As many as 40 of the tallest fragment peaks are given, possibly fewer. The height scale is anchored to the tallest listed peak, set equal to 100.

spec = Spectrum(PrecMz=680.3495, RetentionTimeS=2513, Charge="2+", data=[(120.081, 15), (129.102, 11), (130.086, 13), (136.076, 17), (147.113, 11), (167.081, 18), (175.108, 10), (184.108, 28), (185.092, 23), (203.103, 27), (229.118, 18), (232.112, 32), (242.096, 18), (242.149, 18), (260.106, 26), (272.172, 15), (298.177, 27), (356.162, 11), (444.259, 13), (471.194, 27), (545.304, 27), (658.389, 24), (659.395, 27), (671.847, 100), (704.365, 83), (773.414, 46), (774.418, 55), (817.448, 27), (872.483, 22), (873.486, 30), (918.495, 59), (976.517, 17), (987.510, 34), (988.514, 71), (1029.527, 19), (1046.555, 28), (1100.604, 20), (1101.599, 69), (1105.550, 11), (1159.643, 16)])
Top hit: QMIDVDLTATPR
Confidence: 0.99
Calculated mass: 1358.6864 Da
Error: -1.4 ppm
Share of listed intensity explained: 27%
Bonds covered: 8 of 11
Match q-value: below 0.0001
Neutral mass: 1358.684 Da
Stretches of unproven order: Q1-M2, A9-T10, P11-R12
What each peak is: 232.112 (a2), 242.096 (b2-H2O), 260.106 (b2), 272.172 (y2), 356.162 (b3-NH3), 444.259 (y4), 471.194 (b4-NH3), 545.304 (y5), 658.389 (y6), 773.414 (y7), 872.483 (y8), 987.510 (y9), 1100.604 (y10)

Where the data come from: The sample derives from Scophthalmus maximus. Sample details: material: liver lipid droplets; time: 48 hours post-injection; treatment: PBS injection (control). Protease: trypsin. Precursors were fragmented using HCD; instrument: Q Exactive HF.